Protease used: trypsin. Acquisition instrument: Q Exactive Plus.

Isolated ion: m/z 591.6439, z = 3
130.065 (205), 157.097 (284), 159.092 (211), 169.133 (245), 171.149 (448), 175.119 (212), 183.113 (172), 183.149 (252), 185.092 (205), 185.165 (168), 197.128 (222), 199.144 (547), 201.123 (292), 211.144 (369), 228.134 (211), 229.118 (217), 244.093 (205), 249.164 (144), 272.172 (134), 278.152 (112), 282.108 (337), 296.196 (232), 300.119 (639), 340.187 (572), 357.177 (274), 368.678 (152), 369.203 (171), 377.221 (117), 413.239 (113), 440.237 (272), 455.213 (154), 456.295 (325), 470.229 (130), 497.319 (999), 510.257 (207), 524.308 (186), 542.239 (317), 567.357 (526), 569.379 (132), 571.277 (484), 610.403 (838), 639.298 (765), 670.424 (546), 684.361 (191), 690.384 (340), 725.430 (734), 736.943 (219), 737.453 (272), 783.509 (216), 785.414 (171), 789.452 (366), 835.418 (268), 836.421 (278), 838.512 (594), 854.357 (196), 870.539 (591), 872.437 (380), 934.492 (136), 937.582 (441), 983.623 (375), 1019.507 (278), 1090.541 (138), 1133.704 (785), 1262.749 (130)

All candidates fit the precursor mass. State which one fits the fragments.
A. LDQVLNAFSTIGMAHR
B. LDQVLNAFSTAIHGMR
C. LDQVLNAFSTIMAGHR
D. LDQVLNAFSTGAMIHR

C, i.e. LDQVLNAFSTIMAGHR. The number of matched b and y ions is 10 for A, 9 for B, 12 for C and 9 for D.

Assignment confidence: 0.99
Explained peaks: y1 at 175.12, y3 at 369.20, y4 at 440.24, y5 at 571.28, y6 at 684.36, y7 at 785.41, y8 at 872.44, y9 at 1019.51, y9++ at 510.26, y10 at 1090.54, b2 at 229.12, b3 at 357.18, a2 at 201.12